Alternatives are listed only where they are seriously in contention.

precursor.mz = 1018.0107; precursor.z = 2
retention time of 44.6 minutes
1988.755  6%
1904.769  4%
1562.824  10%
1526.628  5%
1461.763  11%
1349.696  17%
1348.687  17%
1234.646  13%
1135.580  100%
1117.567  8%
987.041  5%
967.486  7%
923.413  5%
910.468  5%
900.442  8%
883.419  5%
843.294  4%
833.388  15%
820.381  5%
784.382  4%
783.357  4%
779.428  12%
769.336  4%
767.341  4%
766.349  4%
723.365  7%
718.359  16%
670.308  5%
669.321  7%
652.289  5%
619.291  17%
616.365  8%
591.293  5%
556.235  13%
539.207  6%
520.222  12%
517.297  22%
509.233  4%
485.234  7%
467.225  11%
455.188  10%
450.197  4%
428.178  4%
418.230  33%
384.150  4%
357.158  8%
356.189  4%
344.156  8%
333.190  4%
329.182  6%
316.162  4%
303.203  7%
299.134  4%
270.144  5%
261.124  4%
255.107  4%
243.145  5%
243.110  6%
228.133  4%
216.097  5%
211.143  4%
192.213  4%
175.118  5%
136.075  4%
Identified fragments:
- Y immonium, 136.075
- internal NT, 216.097
- internal IN, 228.133
- b3, 243.110
- y3, 303.203
- a4, 316.162
- internal TIN, 329.182
- b4, 344.156
- internal PAGM, 357.158
- y4, 418.230
- b5-H2O, 455.188
- y5, 517.297
- internal PAGMY, 520.222
- b6-H2O, 556.235
- y6, 616.365
- internal PAGMYV, 619.291
- b7-H2O, 669.321
- b7-NH3, 670.308
- y7, 779.428
- b8-H2O, 783.357
- b9-NH3, 883.419
- b9, 900.442
- y8, 910.468
- y9, 967.486
- y11, 1135.580
- y12, 1234.646
- y13, 1348.687
- y13 isotope, 1349.696
- y14, 1461.763
- y15, 1562.824
Proposed sequence: AGNTETINVPAGMYVVN(+0.98)GVK
Conf.: 99%
Not ruled out: none
PTMs: deamidation on N17 | Explained intensity: 67% | Backbone bonds with an ion: 14 of 19 | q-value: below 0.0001 | Precursor neutral mass: 2034.007 Da

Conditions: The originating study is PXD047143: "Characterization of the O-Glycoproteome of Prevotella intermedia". Derived from Prevotella intermedia ATCC 25611 = DSM 20706. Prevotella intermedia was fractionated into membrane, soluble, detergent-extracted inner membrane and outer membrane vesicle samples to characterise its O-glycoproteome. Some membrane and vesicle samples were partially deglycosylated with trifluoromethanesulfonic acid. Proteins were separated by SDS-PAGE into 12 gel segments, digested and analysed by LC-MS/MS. Conditions of this sample: strain: ATCC 25611. Proteins were subjected to digestion with trypsin. The mass spectrometer was Orbitrap Fusion Lumos.